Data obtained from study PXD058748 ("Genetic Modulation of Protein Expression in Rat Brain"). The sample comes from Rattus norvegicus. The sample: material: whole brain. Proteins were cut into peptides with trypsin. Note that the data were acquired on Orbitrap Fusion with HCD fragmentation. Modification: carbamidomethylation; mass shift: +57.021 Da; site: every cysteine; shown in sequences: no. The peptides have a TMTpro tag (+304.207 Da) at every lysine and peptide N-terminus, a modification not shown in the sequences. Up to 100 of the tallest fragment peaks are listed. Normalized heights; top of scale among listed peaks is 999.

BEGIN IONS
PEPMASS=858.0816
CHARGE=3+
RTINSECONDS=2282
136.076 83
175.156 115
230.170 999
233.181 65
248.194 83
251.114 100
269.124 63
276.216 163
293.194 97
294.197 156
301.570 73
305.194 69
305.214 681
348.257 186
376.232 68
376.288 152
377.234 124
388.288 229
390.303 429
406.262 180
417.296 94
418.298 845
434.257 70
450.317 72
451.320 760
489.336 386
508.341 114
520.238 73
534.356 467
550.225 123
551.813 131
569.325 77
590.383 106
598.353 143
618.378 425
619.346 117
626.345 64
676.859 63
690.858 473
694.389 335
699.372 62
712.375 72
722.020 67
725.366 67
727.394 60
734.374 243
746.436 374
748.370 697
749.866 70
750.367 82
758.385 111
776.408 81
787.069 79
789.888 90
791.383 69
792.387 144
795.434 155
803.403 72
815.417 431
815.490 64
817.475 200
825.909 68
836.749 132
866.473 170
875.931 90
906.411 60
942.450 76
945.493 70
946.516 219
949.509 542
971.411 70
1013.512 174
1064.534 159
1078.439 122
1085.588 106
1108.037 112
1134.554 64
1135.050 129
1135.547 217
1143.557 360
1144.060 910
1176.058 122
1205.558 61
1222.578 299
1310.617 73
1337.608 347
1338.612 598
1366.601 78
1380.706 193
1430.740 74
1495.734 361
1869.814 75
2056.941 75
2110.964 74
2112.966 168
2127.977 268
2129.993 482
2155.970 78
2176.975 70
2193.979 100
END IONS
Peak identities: y1+ +K = 451.320; y2+ +M(ox) = 598.353; y3+ +C = 758.385; b1+ +L = 418.298; b2+ +A = 489.336; b3+ +E = 618.378; b4+ +Q = 746.436; b5+ +A = 817.475; b6+ +E = 946.516; b7++ +R = 551.813; b9+ +YD = 1380.706; b9++ = 690.858; b10+ +D = 1495.734; b10++ = 748.370; y2-CH4SO+ = 534.356; y3-CH4SO+ = 694.389; y4-CH4SO+ = 795.434; y5-CH4SO+ = 866.473; y6-CH4SO+ = 1013.512; b7-NH3+ = 1085.588; a1+ = 390.303; a3+ = 590.383; precursor-CH4SO+++ = 836.749; internal RYDD = 550.225; imm. Y = 136.076; tag ion = 305.214
Putative IDs:
* LAEQAERYDDM(ox)ATCM(ox)K (confidence 99%)
Modifications: oxidation on M11 and oxidation on M15; Precursor error: -1.3 ppm; Matched intensity: 42%; Bonds covered: 12 of 15; Source protein: 14-3-3 protein theta (Ywhaq, P68255); Position in protein: 12-27; Species: Rattus norvegicus; Observed mass: 2571.223 Da